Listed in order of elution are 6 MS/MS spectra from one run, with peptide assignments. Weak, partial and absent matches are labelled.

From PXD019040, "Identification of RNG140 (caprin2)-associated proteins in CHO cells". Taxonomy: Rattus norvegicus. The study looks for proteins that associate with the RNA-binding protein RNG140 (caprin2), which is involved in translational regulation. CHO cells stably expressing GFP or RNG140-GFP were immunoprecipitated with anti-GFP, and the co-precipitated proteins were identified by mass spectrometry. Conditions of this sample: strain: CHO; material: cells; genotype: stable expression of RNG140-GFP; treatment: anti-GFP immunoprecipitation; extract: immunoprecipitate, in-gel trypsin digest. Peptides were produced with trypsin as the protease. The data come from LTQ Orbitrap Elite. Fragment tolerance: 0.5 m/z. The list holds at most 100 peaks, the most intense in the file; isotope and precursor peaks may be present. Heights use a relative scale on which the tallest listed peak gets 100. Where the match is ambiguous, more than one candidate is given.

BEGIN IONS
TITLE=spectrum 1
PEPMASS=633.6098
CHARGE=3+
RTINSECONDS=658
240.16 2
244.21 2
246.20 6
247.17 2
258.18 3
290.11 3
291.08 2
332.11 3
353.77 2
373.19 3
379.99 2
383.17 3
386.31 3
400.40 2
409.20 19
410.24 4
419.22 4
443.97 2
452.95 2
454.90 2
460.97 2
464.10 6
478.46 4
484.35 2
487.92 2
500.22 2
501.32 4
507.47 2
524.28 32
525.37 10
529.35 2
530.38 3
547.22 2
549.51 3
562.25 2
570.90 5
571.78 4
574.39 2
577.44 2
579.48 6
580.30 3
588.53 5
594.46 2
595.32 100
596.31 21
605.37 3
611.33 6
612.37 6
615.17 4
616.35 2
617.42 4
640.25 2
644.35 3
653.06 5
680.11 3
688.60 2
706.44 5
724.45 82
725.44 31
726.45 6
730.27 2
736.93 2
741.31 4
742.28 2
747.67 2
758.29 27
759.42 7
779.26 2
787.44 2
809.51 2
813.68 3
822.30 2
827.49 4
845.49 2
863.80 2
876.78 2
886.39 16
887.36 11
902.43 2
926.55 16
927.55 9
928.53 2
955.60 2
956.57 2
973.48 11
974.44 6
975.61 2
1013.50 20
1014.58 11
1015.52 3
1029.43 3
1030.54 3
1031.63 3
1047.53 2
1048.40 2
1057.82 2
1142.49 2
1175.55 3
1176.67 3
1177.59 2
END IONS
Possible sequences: {"KQENEEQSW[+15.9949]EADYAR": "90%"}
Bond coverage: 9 of 14
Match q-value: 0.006
Source protein: Caprin family member 2 (Caprin2, A0ABK0M449)
Fragment matches:
- b2-NH3, 240.16
- y2, 246.20
- b3, 386.31
- y3, 409.20
- y3 isotope, 410.24
- y4, 524.28
- y4 isotope, 525.37
- y5, 595.32
- y5 isotope, 596.31
- b5-H2O, 611.33
- y6, 724.45
- y6 isotope, 725.44
- b6-NH3, 741.31
- b6-NH3 isotope, 742.28
- b6, 758.29
- b6 isotope, 759.42
- b13^2, 827.49
- b7, 886.39
- b7 isotope, 887.36
- y7, 926.55
- y7 isotope, 927.55
- b8, 973.48
- b8 isotope, 974.44
- y8, 1013.50
- y8 isotope, 1014.58
- b9, 1175.55

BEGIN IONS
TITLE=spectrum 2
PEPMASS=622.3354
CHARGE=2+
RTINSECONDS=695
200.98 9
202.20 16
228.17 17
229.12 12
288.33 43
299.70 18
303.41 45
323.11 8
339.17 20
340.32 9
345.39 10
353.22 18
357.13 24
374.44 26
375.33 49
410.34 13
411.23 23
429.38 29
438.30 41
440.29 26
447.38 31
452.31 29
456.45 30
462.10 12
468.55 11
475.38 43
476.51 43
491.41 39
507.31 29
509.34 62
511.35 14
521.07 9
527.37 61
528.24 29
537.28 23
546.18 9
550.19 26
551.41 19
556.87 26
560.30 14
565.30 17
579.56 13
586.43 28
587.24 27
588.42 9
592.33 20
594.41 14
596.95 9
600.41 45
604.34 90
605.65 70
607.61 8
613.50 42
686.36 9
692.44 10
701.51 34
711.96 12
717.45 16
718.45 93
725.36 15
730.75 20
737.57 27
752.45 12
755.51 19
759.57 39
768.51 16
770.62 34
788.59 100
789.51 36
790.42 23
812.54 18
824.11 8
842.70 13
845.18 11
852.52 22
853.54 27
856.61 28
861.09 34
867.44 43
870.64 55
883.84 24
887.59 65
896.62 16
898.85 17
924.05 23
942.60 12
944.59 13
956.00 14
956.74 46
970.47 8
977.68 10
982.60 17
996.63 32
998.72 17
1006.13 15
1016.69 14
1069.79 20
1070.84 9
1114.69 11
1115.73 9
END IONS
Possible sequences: {"Q[+0.9840]VQVALETAQR": "75%", "QVQ[+0.9840]VALETAQR": "25%"}
The doubt is over which residue is modified.
Source protein: Plectin (Plec, P30427)
Fragment matches, assuming the first:
- y2, 303.41
- b3-H2O, 339.17
- b3, 357.13
- y3, 374.44
- b4-H2O, 438.30
- b4, 456.45
- y4, 475.38
- b5-H2O, 509.34
- b5, 527.37
- b5 isotope, 528.24
- y5, 604.34
- prec-H2O^2, 613.50
- y6, 717.45
- b7-NH3, 752.45
- y7, 788.59
- y7 isotope, 789.51
- b8-H2O, 852.52
- b8-NH3, 853.54
- b8, 870.64
- y8, 887.59
- b10, 1069.79
- b10 isotope, 1070.84
- y10, 1114.69
- y10 isotope, 1115.73

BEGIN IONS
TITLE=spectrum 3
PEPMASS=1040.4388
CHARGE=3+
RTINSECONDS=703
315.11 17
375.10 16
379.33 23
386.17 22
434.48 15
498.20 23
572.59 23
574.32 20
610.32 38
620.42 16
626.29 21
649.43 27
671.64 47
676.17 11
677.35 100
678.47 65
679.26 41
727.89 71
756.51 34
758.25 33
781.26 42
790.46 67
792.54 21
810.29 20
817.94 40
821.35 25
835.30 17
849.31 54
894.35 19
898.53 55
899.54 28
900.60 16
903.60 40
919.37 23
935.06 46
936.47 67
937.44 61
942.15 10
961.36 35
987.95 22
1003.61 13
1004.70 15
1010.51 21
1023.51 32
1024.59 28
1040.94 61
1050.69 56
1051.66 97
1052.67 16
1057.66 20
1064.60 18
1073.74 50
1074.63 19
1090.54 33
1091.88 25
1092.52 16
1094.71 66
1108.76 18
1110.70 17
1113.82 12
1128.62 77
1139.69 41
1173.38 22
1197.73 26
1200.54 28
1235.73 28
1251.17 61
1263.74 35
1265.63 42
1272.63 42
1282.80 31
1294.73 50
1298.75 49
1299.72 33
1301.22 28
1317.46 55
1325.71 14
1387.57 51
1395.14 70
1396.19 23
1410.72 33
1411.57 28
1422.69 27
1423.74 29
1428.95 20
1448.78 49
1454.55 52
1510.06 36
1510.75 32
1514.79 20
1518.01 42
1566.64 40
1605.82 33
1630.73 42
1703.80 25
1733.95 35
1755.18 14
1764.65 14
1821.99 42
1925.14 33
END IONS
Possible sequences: {"AGW[+15.9949]SDSSQVSSPERDSETFNSGDSGVGDSR": "35%", "another sequence or form": "65%"}
Fragment matches:
- y4, 434.48
- b6, 620.42
- y19^3, 671.64
- y7, 677.35
- y15^2, 758.25
- y8, 792.54
- b8, 835.30
- y9, 849.31
- y10-NH3, 919.37
- y10, 936.47
- b10-H2O, 1003.61
- b11-H2O, 1090.54
- b20^2, 1092.52
- b11, 1108.76
- y12, 1197.73
- b24^2, 1265.63
- y13, 1298.75
- y13 isotope, 1299.72
- y27^2, 1395.14
- y15, 1514.79
- b15, 1605.82
- b17, 1821.99

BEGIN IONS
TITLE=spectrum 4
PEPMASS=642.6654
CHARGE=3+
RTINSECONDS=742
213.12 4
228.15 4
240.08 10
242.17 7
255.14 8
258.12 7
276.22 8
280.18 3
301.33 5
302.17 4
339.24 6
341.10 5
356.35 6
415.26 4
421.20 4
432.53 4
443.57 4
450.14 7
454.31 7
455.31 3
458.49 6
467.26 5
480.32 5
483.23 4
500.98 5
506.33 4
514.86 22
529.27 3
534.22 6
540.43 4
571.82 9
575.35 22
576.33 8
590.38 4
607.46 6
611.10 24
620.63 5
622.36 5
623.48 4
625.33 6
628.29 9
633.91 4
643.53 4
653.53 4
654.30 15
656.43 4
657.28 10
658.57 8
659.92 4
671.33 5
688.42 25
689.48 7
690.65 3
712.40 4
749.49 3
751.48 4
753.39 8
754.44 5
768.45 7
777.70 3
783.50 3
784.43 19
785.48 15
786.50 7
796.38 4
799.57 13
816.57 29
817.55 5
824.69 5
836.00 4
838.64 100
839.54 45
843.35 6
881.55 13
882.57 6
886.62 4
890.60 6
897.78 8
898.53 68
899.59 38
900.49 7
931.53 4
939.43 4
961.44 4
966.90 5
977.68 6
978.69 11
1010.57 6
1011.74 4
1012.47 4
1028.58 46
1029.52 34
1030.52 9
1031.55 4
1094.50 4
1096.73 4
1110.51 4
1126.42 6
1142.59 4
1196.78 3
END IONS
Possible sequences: {"LKN[+0.9840]GEQLNPDQLEAVEK": "75%", "LKNGEQ[+0.9840]LNPDQLEAVEK": "20%"}
The doubt is over which residue is modified.
Source protein: Caprin family member 2 (Caprin2, A0ABK0M449)
Fragment matches, assuming the first:
- b2, 242.17
- y2, 276.22
- b3-H2O, 339.24
- y9^2, 514.86
- y10^2, 571.82
- y5, 575.35
- y5 isotope, 576.33
- b11-H2O^2, 611.10
- y11^2, 628.29
- b6-NH3, 654.30
- y6, 688.42
- y6 isotope, 689.48
- b7, 784.43
- y7, 816.57
- y7 isotope, 817.55
- b16-H2O^2 or b8-NH3, 881.55
- b8, 898.53
- b8 isotope, 899.59
- y8, 931.53
- y9, 1028.58
- y9 isotope, 1029.52
- b10, 1110.51
- y10, 1142.59

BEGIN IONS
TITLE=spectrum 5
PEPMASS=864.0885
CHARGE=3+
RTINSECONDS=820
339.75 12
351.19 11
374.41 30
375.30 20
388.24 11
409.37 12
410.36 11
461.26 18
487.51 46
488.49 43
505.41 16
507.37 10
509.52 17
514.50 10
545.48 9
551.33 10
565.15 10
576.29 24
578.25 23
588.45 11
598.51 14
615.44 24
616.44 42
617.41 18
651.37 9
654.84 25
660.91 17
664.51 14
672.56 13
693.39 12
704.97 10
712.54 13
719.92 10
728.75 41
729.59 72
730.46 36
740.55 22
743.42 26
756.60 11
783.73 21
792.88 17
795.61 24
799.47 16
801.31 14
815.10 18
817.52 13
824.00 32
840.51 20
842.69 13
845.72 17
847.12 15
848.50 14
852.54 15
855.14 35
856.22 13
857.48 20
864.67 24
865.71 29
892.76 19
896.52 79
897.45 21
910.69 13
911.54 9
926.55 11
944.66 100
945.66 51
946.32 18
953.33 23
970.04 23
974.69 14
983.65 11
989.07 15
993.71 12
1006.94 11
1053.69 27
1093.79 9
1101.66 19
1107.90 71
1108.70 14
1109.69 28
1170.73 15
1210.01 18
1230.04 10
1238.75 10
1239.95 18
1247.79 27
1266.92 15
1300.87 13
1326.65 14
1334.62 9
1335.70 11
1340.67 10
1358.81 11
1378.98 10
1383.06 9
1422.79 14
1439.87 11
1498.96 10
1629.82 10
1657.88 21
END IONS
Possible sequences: {"GFDSYRGLPSASSGTYSQLQLQ[+0.9840]AR": "55%", "GFDSYRGLPSASSGTYSQLQ[+0.9840]LQAR": "30%", "GFDSYRGLPSASSGTYSQ[+0.9840]LQLQAR": "5%"}
The doubt is over which residue is modified.
Source protein: Caprin family member 2 (Caprin2, A0ABK0M449)
Fragment matches, assuming the first:
- y3, 375.30
- y5-H2O, 598.51
- y5, 616.44
- y5 isotope, 617.41
- y6-NH3, 712.54
- y20^3, 728.75
- y6, 729.59
- y6 isotope, 730.46
- y15^2, 799.47
- b16^2, 824.00
- b8, 896.52
- b8 isotope, 897.45
- y8, 944.66
- y8 isotope, 945.66
- y9, 1107.90
- b12, 1238.75
- y11-H2O, 1247.79
- y13, 1439.87

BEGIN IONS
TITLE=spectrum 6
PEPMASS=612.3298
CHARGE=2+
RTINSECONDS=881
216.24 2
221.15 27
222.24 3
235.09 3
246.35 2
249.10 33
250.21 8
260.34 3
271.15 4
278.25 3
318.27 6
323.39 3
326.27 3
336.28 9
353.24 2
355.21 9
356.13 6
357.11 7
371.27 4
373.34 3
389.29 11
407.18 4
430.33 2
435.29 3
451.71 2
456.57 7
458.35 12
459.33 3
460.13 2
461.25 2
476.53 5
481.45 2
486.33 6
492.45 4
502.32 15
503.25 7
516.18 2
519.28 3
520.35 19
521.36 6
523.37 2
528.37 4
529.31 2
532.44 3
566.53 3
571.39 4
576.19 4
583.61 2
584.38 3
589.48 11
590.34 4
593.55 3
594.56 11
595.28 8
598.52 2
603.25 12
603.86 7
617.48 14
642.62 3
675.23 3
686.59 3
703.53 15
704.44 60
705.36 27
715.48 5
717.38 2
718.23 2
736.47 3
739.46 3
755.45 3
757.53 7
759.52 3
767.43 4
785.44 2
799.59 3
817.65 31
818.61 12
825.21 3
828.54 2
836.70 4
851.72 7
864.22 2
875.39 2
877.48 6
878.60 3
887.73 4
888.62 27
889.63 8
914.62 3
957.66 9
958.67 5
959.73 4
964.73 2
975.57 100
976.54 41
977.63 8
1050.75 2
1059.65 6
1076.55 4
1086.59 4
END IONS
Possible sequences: {"TFSALSQ[+0.9840]DLLK": "98%"}
Bond coverage: 8 of 10
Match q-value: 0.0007
Source protein: Caprin family member 2 (Caprin2, A0ABK0M449)
Fragment matches:
- a2, 221.15
- b2, 249.10
- y2, 260.34
- b3-H2O, 318.27
- b3, 336.28
- y3, 373.34
- b4-H2O, 389.29
- b4, 407.18
- b5-H2O, 502.32
- b5, 520.35
- b5 isotope, 521.36
- b6-H2O, 589.48
- b6-H2O isotope, 590.34
- prec-H2O^2, 603.25
- y5, 617.48
- y6, 704.44
- y6 isotope, 705.36
- b7, 736.47
- y7-H2O, 799.59
- y7, 817.65
- y7 isotope, 818.61
- y8, 888.62
- y8 isotope, 889.63
- y9-H2O, 957.66
- y9, 975.57
- y9 isotope, 976.54
- b10-H2O, 1059.65